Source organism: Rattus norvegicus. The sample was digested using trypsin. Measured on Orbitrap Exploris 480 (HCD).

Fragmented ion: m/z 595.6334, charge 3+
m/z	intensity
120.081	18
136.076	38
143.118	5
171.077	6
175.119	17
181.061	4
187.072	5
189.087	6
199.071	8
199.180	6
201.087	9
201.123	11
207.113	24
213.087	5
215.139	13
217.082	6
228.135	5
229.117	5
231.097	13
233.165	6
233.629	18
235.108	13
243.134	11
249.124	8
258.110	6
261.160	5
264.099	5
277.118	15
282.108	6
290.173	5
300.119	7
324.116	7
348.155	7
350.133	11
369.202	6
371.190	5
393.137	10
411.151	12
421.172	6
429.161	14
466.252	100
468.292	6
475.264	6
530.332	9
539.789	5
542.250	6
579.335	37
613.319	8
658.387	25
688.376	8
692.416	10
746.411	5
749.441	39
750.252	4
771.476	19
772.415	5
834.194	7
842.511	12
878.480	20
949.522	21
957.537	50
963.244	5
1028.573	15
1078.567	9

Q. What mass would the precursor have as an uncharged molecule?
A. 1783.878 Da [(m/z − 1.00728) × 3].

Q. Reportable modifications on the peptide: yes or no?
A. The answer is no.

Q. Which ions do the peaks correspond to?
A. {"175.119": "y1", "369.202": "y3", "466.252": "y4", "233.629": "y4^2", "579.335": "y5", "290.173": "y5^2", "692.416": "y6", "749.441": "y7", "878.480": "y8", "949.522": "y9", "475.264": "y9^2", "1078.567": "y10", "539.789": "y10^2", "613.319": "y11^2", "217.082": "b2", "199.071": "b2-H2O", "300.119": "b3-H2O", "429.161": "b4-H2O", "542.250": "b5-H2O", "189.087": "a2", "187.072": "int(EG)", "201.087": "int(EA)", "213.087": "int(TE-H2O)", "215.139": "int(EL-CO)", "231.097": "int(TE)", "233.165": "int(LF-CO)", "243.134": "int(EL)", "249.124": "int(FE-CO)", "258.110": "int(AEG)", "261.160": "int(LF)", "277.118": "int(FE)", "348.155": "int(FEA)", "371.190": "int(AEGI)", "120.081": "imm(F)"}

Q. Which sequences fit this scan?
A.
1. ESTELFEAEGILPGHR: 99%

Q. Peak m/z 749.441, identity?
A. m/z 749.441 represents y7, namely the last 7 residues (GILPGHR), charge 1+.

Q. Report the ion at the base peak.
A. The ion y4 accounts for m/z 466.252: the last 4 residues (PGHR), charge 1+.

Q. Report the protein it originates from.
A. NADH:ubiquinone oxidoreductase subunit V3 (Ndufv3, G3V644), residues 269 to 284.